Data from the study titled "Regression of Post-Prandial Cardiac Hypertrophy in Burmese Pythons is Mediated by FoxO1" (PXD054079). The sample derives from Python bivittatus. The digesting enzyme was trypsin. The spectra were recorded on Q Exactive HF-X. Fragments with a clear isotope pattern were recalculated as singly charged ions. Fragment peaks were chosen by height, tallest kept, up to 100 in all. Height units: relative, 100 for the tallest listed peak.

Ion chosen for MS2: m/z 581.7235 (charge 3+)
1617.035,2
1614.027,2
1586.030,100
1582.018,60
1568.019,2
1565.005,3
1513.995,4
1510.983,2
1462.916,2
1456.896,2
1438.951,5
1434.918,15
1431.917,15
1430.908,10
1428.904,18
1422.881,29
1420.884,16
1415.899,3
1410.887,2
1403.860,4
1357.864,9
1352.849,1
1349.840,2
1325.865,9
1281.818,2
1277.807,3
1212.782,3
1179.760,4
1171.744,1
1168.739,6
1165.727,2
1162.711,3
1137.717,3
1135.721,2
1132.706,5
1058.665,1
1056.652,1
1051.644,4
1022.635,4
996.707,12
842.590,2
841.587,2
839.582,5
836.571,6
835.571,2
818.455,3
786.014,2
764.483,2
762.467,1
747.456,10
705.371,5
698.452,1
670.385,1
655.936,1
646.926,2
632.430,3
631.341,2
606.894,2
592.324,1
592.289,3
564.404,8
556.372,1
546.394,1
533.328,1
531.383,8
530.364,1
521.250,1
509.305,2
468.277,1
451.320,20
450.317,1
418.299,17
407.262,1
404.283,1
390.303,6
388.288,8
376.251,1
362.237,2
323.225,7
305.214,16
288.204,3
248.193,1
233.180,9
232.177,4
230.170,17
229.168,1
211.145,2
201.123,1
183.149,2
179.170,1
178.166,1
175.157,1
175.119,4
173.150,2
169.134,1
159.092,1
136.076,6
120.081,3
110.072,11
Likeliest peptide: [TMTpro]-LLTDK[TMTpro]LK[TMTpro] 50%; else [TMTpro]-ILTDK[TMTpro]LK[TMTpro] 50%
Neutral mass: 1742.149 Da
Explained peaks (first sequence):
mz,ion
305.214,whole tag
390.303,a1+
418.299,b1+
451.320,y1+
531.383,b2+
546.394,y2-H2O+
556.372,y4++
564.404,y2+
606.894,y5++
632.430,b3+
646.926,b6++
747.456,b4+
996.707,y3+
1179.760,b5+
1212.782,y5+
1325.865,y6+